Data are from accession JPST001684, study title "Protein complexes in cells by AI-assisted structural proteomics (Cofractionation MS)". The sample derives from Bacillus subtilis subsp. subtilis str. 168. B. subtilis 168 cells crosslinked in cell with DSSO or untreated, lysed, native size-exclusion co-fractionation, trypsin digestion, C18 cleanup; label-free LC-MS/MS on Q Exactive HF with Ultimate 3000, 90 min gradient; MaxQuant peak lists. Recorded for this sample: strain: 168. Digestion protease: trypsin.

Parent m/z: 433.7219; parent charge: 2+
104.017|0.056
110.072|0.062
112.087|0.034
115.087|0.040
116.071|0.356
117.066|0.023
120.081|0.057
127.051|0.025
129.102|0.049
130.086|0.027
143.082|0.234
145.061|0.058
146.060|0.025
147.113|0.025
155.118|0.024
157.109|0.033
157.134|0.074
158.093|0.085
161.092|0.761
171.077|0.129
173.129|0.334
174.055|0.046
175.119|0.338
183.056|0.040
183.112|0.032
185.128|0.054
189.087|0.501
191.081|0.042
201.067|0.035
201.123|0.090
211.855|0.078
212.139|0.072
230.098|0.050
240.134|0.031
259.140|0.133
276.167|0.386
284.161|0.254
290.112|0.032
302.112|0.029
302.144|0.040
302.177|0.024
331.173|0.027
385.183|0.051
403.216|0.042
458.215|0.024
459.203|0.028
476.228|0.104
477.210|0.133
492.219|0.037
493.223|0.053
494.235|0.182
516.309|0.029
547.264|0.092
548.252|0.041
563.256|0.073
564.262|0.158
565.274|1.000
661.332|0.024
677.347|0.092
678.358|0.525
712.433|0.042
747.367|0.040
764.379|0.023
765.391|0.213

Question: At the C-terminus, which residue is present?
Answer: Arginine, symbol R.

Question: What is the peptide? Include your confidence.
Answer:
* TSIAW(+31.99)TR, 90%

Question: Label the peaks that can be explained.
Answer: {"175.119": "y1 +R", "276.167": "y2 +T", "494.235": "y3 +W(+31.99)", "565.274": "y4 +A", "678.358": "y5 +I", "765.391": "y6 +S", "189.087": "b2 +TS", "157.109": "y1-H2O", "158.093": "y1-NH3", "259.140": "y2-NH3", "476.228": "y3-H2O", "477.210": "y3-NH3", "547.264": "y4-H2O", "548.252": "y4-NH3", "661.332": "y5-NH3", "331.173": "y5-NH3++", "171.077": "b2-H2O", "284.161": "b3-H2O", "161.092": "a2", "157.134": "internal IA-CO", "173.129": "internal SI-CO", "183.112": "internal SI-H2O", "185.128": "internal IA", "201.123": "internal SI", "290.112": "internal AW(+31.99)", "112.087": "R-NH3 immonium"}

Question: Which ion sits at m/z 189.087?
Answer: The identity of the m/z 189.087 peak is b2: the first 2 residues (TS), charge 1+.

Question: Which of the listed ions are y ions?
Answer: y1, y2, y3, y4, y5 and y6.

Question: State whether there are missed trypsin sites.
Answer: No missed sites.